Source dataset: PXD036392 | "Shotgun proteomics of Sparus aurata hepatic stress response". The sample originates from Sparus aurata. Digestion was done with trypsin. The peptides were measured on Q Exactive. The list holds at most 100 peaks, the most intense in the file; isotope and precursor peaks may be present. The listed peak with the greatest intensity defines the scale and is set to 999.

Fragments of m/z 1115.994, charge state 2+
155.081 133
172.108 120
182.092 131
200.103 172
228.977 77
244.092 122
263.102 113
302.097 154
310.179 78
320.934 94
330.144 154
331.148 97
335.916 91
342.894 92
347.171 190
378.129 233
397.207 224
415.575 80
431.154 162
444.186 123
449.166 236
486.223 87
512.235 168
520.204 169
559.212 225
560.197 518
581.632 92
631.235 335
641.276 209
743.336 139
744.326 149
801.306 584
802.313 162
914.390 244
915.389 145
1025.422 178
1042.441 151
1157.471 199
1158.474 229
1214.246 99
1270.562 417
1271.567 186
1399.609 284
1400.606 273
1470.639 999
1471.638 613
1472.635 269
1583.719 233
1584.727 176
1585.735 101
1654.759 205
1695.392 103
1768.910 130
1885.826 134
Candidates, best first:
  QAFDDAIAELDQLC[+57.0215]EDSYK | 99%
Share of listed intensity explained: 84%
Protein: 14-3-3 domain-containing protein (ywhaq, A0A671YPV9)
Organism: Sparus aurata
Neutral mass: 2229.973 Da
Peak labels: 172.108 a2, 182.092 b2-H2O, 200.103 b2, 244.092 int(DQ), 263.102 int(FD), 302.097 int(DDA), 310.179 y2, 330.144 b3-NH3, 347.171 b3, 378.129 int(FDD), 397.207 y3, 444.186 b4-H2O, 449.166 int(AFDD), 512.235 y4, 559.212 b5-H2O, 560.197 b5-NH3, 631.235 b6-NH3, 641.276 y5, 743.336 b7-H2O, 801.306 y6, 802.313 y6 13C, 914.390 y7, 915.389 y7 13C, 1025.422 y8-NH3, 1042.441 y8, 1157.471 y9, 1158.474 y9 13C, 1270.562 y10, 1271.567 y10 13C, 1399.609 y11, 1400.606 y11 13C, 1470.639 y12, 1471.638 y12 13C, 1472.635 y12 13C2, 1583.719 y13, 1584.727 y13 13C, 1585.735 y13 13C2, 1654.759 y14